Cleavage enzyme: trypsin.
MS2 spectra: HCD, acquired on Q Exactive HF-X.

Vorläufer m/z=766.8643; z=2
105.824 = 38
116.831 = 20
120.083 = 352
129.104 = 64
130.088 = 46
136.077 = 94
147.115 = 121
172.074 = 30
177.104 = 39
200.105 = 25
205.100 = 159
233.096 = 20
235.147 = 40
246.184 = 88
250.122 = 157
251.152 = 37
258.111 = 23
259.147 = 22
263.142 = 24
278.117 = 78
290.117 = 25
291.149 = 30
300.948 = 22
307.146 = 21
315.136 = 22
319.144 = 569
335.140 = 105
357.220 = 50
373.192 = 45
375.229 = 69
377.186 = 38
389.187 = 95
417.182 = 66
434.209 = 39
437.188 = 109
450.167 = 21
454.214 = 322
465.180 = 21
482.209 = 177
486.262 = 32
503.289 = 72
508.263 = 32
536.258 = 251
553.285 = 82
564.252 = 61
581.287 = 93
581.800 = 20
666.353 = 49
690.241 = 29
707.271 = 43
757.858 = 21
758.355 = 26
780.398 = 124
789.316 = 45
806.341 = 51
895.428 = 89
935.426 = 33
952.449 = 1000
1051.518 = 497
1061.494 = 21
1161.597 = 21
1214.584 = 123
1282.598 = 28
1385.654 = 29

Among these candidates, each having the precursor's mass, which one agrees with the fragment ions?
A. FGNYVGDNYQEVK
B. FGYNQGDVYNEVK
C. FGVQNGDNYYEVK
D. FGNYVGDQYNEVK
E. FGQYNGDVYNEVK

A: FGNYVGDNYQEVK.

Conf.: 99%
Identified fragments: y8 952.449 | b3 319.144 | y9 1051.518 | Imm-F 120.083 | a4 454.214 | b4 482.209 | b2 205.100 | internal-NY-CO 250.122 | y6 780.398 | y10 1214.584 | y1 147.115 | internal-GNY 335.140 | Imm-Y 136.077 | y7 895.428 | y2 246.184 | internal-NY 278.117 | y4 503.289 | y3 375.229 | y1-H2O 129.104 | b5-NH3 564.252 | y3-H2O 357.220 | y5 666.353 | y1-NH3 130.088 | internal-YV-CO 235.147 | internal-GNYV 434.209 | a2 177.104 | internal-NYV 377.186 | y8-NH3 935.426 | y4-NH3 486.262 | a3 291.149 | internal-GN 172.074 | y12 1385.654 | p-NH3++ 758.355 | internal-YV 263.142 | internal-QE 258.111 | internal-GDNY 450.167 | p-H2O++ 757.858 | b4-NH3 465.180